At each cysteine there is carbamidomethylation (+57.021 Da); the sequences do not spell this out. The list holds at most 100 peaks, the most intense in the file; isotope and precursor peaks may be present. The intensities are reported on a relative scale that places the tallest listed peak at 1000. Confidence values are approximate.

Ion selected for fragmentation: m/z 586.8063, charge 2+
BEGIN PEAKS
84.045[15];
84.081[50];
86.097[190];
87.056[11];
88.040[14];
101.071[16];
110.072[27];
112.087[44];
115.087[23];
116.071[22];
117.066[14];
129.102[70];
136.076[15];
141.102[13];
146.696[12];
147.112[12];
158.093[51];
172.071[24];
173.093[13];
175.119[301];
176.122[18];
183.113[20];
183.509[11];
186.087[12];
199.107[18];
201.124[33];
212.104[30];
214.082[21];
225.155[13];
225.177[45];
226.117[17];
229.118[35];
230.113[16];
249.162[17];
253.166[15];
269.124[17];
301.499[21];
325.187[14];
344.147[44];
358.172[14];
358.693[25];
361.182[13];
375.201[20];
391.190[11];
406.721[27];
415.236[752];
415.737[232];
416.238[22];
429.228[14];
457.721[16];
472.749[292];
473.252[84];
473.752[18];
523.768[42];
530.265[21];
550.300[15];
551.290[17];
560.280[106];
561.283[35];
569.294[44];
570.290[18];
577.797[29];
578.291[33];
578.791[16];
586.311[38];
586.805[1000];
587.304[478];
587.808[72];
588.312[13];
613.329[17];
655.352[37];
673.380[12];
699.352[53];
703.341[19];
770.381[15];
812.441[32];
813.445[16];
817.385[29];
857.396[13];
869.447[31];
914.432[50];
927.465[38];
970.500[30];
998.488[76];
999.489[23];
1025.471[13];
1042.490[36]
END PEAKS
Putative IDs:
1. LDDLRGQAER	confident
PTMs: none
Elemental formula: C47H81N17O18
Theoretical neutral mass: 1171.5945 Da
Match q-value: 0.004
Protein match: Chaperone protein ClpB (clpB, A0ABY6ILD4)
Protein positions: 481-490
Protein's organism: Streptomyces peucetius
Peak assignments:
  84.045 imm E-H2O
  86.097 imm L/I
  88.040 imm D
  101.071 imm Q
  112.087 imm R-NH3
  158.093 y1-NH3
  175.119 y1
  176.122 y1 isotope
  186.087 int. GQ
  201.124 a2
  229.118 b2
  344.147 b3
  358.172 y3-NH3
  358.693 y6++
  375.201 y3
  406.721 y7-NH3++
  415.236 y7++
  415.737 y7++ isotope
  416.238 y7++ 2nd isotope
  472.749 y8++
  473.252 y8++ isotope
  473.752 y8++ 2nd isotope
  530.265 y9++
  560.280 y5
  561.283 y5 isotope
  577.797 precursor-H2O++
  578.291 precursor-NH3++
  578.791 precursor-NH3++ isotope
  586.805 precursor++
  587.304 precursor++ isotope
  587.808 precursor++ 2nd isotope
  588.312 precursor++ 3rd isotope
  613.329 b5
  699.352 y6-NH3
  812.441 y7-NH3
  813.445 y7-NH3 isotope
  869.447 b8
  927.465 y8-NH3
  970.500 a9
  998.488 b9
  999.489 b9 isotope
  1042.490 y9-NH3

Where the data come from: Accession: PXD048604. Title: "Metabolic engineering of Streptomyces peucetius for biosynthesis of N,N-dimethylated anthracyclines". The specimen is from Streptomyces peucetius subsp. caesius. Digestion: trypsin. Instrument: Q Exactive HF; fragmentation: HCD.